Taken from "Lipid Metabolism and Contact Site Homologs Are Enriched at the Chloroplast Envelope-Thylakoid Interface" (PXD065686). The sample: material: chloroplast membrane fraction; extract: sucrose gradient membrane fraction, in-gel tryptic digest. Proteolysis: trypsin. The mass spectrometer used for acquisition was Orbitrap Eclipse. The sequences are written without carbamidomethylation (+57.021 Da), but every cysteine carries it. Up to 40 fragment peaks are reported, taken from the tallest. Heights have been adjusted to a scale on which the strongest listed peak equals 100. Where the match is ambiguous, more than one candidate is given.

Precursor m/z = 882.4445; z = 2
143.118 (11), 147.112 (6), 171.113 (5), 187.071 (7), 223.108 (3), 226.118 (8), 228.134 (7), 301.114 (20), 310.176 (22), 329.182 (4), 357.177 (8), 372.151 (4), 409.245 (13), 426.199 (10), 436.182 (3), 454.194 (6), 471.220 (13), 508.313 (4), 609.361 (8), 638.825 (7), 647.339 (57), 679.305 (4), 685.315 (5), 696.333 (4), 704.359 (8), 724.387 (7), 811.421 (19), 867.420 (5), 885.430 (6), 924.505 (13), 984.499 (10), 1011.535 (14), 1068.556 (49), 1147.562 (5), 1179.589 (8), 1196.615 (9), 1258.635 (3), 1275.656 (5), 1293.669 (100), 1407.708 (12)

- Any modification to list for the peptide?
  Modifications to report: none.

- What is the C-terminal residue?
  Lysine, symbol K.

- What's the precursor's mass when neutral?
  By the relation M = (m/z − 1.00728) × 2, M is 1762.874 Da.

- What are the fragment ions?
  147.112: y(1)
310.176: y(2)
409.245: y(3)
508.313: y(4)
609.361: y(5)
724.387: y(6)
811.421: y(7)
924.505: y(8)
1011.535: y(9)
1068.556: y(10)
1196.615: y(11)
1293.669: y(12)
647.339: y(12)^2
1407.708: y(13)
704.359: y(13)^2
171.113: b(2)
228.134: b(3)
357.177: b(4)
471.220: b(5)
696.333: b(7)
1179.589: y(11)-17
1275.656: y(12)-18
638.825: y(12)-17^2
454.194: b(5)-17
679.305: b(7)-17
143.118: a(2)
329.182: a(4)
187.071: internal GE
226.118: internal PQ
301.114: internal GEN

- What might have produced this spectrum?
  {"AVGENPQGSLSDTVVYK": "confident, 99%"}

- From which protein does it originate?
  Uncharacterized protein (KIW84_065278, A0A9D5A9F7, Pisum sativum), residues 50 to 66.

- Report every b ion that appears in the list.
  b2, b3, b4, b5 and b7.

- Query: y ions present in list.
  y1, y2, y3, y4, y5, y6, y7, y8, y9, y10, y11, y12 and y13.